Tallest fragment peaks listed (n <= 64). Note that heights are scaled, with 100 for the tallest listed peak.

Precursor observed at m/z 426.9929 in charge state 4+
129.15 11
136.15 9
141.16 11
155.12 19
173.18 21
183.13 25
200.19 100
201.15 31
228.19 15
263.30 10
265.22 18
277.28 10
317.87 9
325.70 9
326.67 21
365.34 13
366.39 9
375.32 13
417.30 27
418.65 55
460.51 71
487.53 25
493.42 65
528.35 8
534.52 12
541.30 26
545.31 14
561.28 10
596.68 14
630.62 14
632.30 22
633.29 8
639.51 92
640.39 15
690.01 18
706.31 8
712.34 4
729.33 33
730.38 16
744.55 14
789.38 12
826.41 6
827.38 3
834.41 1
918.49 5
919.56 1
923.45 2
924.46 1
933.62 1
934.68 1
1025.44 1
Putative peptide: NIVTPRTPPPSQGKGR (prob. 99%)
Elemental formula: C73H125N25O22
Calculated mass: 1703.9431 Da
Precursor mass error: -0.4 ppm
Intensity explained: 55%
Backbone bonds with an ion: 10 of 15
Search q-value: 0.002
Protein's organism: Mus musculus
Precursor neutral mass: 1703.942 Da
Explained peaks: 200.19 (a2), 639.51 (y12²⁺), 460.51 (y13³⁺), 493.42 (y14³⁺), 729.33 (y7), 417.30 (y4), 632.30 (y6), 690.01 (y13²⁺), 730.38 (y7 M+1), 228.19 (b2), 545.31 (y5), 365.34 (y7²⁺), 263.30 (b5²⁺), 633.29 (y6 M+1), 528.35 (b10-H2O²⁺ or y5-NH3), 826.41 (y8), 712.34 (y7-NH3), 827.38 (y8 M+1), 923.45 (y9), 924.46 (y9 M+1)

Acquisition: Biological source: Mus musculus. Sample conditions: strain: Swiss; material: brain synaptic membrane fraction; time: postnatal day 15; extract: immunoprecipitation, on-bead tryptic digest. The protease here was trypsin. The spectra come from Orbitrap Fusion Lumos, and fragmentation was by HCD. The fragment scans are low resolution (about ±0.5 m/z).